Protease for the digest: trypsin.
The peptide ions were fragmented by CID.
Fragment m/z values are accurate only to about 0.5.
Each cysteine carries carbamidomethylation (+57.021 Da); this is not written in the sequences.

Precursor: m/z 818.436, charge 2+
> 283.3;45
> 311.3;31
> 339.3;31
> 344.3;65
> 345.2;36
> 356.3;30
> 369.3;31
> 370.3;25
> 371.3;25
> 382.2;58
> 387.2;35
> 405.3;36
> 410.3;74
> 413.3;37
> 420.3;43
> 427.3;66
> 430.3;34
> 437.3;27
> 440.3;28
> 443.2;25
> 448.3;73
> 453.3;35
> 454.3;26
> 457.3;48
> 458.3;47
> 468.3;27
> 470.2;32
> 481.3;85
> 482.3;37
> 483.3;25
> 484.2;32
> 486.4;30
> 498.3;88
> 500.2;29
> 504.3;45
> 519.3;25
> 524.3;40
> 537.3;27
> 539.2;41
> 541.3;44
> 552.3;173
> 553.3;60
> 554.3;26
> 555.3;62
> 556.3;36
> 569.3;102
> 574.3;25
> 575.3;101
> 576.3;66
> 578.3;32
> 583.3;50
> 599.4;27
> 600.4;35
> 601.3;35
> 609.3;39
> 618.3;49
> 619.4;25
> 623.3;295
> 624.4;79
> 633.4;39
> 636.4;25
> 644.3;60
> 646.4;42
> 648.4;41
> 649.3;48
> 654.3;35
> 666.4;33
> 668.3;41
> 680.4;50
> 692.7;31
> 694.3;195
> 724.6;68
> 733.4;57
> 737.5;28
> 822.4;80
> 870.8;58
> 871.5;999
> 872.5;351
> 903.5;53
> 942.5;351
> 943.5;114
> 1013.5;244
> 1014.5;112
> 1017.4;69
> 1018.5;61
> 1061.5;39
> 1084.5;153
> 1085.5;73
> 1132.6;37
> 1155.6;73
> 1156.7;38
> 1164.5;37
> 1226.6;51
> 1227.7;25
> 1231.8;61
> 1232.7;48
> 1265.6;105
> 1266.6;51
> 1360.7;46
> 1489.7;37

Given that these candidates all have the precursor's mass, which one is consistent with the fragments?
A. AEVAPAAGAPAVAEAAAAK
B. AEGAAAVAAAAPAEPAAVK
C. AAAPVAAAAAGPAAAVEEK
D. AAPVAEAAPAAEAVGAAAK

Option C.

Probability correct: 99%
Peaks accounted for:
405.3 → y3
504.3 → y4
575.3 → y5
646.4 → y6
871.5 → y9
942.5 → y10
1013.5 → y11
1084.5 → y12
1155.6 → y13
1226.6 → y14
311.3 → b4
410.3 → b5
481.3 → b6
552.3 → b7
623.3 → b8
694.3 → b9
822.4 → b11
1061.5 → b14
1132.6 → b15
1231.8 → b16
1360.7 → b17
1489.7 → b18
387.2 → y3-H2O
498.3 → y11-H2O^2
569.3 → y13-H2O^2
382.2 → a5
453.3 → a6
524.3 → a7
666.4 → a9
737.5 → a10
482.3 → b6 13C
553.3 → b7 13C
624.4 → b8 13C
872.5 → y9 13C
943.5 → y10 13C
1014.5 → y11 13C
1085.5 → y12 13C
1156.7 → y13 13C
1227.7 → y14 13C
1232.7 → b16 13C